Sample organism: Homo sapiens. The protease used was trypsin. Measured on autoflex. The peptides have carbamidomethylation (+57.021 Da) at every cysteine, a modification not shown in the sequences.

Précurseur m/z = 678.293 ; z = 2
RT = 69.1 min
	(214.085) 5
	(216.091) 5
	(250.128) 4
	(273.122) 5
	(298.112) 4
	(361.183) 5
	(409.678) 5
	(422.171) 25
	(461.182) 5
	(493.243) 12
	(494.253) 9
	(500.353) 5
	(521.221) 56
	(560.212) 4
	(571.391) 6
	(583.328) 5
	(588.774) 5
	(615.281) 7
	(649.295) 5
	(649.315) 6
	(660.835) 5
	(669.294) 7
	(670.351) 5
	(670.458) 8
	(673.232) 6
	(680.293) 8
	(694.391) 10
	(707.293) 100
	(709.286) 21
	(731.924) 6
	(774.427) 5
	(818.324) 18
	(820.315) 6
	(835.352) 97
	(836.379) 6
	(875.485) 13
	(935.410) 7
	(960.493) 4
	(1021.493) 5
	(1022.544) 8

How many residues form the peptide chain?
It contains 10 residues.

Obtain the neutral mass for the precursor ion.
The calculation (m/z − 1.00728) × 2 returns 1354.571 Da.

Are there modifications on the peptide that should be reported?
The answer is yes: cyclisation to pyroglutamate on the N-terminus.

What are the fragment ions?
y3 +ADR = 361.18, y5 +WC = 707.29, y6 +Q = 835.35, b3 +[Gln->pyro-Glu]-QYF = 422.17, b5 +VQ = 649.30, y2-NH3 = 273.12, y6-NH3 = 818.32, precursor-H2O 2+ = 669.29

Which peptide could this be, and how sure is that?
  [Gln->pyro-Glu]-QYFVQWCADR (prob. 99%)

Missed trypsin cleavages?
None.

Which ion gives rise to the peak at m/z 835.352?
The peak at m/z 835.352 is y6: the last 6 residues (QWCADR), charge 1+.

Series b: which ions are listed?
b3 and b5.

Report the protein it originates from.
Deoxynucleoside triphosphate triphosphohydrolase SAMHD1 (SAMHD1, Q9Y3Z3), residues 567 to 576.